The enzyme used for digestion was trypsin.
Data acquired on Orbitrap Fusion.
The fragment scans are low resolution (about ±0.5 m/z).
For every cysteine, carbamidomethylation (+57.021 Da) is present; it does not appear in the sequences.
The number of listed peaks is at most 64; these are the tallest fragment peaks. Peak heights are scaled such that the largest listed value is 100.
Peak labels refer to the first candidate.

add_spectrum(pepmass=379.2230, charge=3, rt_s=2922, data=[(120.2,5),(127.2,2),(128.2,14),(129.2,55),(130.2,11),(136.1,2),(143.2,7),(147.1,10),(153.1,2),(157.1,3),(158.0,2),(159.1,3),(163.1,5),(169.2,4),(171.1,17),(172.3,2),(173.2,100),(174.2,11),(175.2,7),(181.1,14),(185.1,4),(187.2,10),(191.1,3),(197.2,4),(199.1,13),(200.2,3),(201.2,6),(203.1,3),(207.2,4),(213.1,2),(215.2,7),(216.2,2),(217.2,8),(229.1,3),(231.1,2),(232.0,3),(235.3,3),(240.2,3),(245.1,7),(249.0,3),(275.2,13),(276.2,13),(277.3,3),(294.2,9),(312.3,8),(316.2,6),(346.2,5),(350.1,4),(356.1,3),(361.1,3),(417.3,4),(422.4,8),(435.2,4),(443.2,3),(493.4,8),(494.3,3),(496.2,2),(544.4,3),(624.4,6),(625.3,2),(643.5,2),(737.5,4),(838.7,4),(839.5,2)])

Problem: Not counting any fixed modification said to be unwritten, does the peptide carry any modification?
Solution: No modifications to list.

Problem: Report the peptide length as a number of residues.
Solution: It has 10 residues.

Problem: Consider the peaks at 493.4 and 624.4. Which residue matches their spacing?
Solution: Gap of 131.0 observed, consistent with residue mass 131.0 for methionine (M).

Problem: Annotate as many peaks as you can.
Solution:
y1	147.1
y2	275.2
y3	422.4
y4	493.4
y5	624.4
y6	737.5
y7	838.7
b2	201.2
b6	643.5
y1-H2O	129.2
a2	173.2
immonium F	120.2
y7 13C	839.5

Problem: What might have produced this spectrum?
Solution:
1. SIPTLMAFKK (prob. 0.99)